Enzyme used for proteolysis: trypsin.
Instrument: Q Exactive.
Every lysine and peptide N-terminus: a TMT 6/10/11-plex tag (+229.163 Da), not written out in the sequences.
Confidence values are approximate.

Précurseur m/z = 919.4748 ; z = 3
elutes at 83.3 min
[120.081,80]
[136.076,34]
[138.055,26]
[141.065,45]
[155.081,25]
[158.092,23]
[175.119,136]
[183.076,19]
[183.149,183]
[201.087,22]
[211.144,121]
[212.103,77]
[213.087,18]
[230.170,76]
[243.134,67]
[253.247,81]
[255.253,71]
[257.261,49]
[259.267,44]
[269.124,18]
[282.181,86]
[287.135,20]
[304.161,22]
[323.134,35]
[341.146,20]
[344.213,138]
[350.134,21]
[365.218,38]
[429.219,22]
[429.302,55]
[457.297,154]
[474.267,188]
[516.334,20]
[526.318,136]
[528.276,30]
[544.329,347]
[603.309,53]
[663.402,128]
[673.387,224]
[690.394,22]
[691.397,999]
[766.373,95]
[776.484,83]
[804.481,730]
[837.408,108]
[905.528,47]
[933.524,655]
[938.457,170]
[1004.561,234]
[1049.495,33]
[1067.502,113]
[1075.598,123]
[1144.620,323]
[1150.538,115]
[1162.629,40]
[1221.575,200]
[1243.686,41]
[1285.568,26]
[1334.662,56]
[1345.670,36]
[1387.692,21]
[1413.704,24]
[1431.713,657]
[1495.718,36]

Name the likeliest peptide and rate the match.
* NLSFIEAASVPLAM[+15.9949]ETAYEGLER	99%

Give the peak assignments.
imm(F) 120.081 | imm(Y) 136.076 | y1-NH3 158.092 | y1 175.119 | internal EA-H2O 183.076 | internal PL-CO 183.149 | internal EA 201.087 | internal PL 211.144 | intact tag 230.170 | internal IE 243.134 | internal PLA 282.181 | y2-NH3 287.135 | y2 304.161 | b1 344.213 | internal YEG 350.134 | internal PLAM[+15.9949] 429.219 | a2 429.302 | b2 457.297 | y4 474.267 | a3 516.334 | b3-H2O 526.318 | b3 544.329 | y5 603.309 | a4 663.402 | b4-H2O 673.387 | b4 691.397 | y6 766.373 | a5 776.484 | b5 804.481 | y7 837.408 | a6 905.528 | b6 933.524 | y8 938.457 | b7 1004.561 | y9-H2O 1049.495 | y9 1067.502 | b8 1075.598 | b9-H2O 1144.620 | y10-CH4SO 1150.538 | b9 1162.629 | y11-CH4SO 1221.575 | b10-H2O 1243.686 | y11 1285.568 | y12-CH4SO 1334.662 | y13-CH4SO 1431.713 | y13 1495.718

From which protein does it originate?
Enoyl reductase (ER) domain-containing protein (KIW84_012628, A0A9D5BI80, Pisum sativum), residues 141 to 163.

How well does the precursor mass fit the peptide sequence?
The theoretical value, m/z 919.4720, yields a relative error of +3.1 ppm.